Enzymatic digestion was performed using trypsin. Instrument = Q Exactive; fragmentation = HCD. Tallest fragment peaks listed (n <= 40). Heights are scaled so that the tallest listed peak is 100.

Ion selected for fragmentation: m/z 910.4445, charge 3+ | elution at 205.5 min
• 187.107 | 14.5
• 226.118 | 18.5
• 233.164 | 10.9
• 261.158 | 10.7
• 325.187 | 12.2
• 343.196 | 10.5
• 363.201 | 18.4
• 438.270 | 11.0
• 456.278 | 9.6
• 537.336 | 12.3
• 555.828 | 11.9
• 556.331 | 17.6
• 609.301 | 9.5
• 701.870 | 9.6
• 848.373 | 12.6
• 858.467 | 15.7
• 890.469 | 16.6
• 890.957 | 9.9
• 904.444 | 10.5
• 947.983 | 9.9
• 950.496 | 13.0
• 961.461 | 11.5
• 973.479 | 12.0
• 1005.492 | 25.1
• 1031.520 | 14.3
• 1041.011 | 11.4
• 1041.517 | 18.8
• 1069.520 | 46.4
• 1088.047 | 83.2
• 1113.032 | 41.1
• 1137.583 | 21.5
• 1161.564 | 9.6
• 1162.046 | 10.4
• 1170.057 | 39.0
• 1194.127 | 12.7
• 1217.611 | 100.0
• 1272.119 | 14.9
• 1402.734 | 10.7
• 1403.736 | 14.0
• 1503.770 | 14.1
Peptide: VSGFNSGADDYLTK(cam)PFDLEELQAR
Assignment confidence: 0.90
Lower-ranked matches: nothing close
Mods: carbamidomethylation on K14
Chemical formula: C120H181N31O42
Calculated monoisotopic mass: 2728.2980 Da
Precursor error: +5.0 ppm
Explained intensity: 60%
Backbone bonds with an ion: 13 of 23
Neutral mass: 2728.312 Da
Residues the ladder does not order: V1-S2, G3-F4, Y11-L12, P15-F16, L18-R24
Peak assignments:
b2	187.107
b3-H2O	226.118
y10^2+	609.301
y11^2+	701.870
y7	858.467
y14^2+	890.469
prec-H2O^3+	904.444
y15^2+	947.983
y8	973.479
y16^2+	1005.492
y17^2+	1041.011
y17^2+ isotope	1041.517
y18^2+	1069.520
y19^2+	1113.032
y20-NH3^2+	1161.564
y20^2+	1170.057
y10	1217.611
y22^2+	1272.119
y11	1402.734
y11 isotope	1403.736
y12	1503.770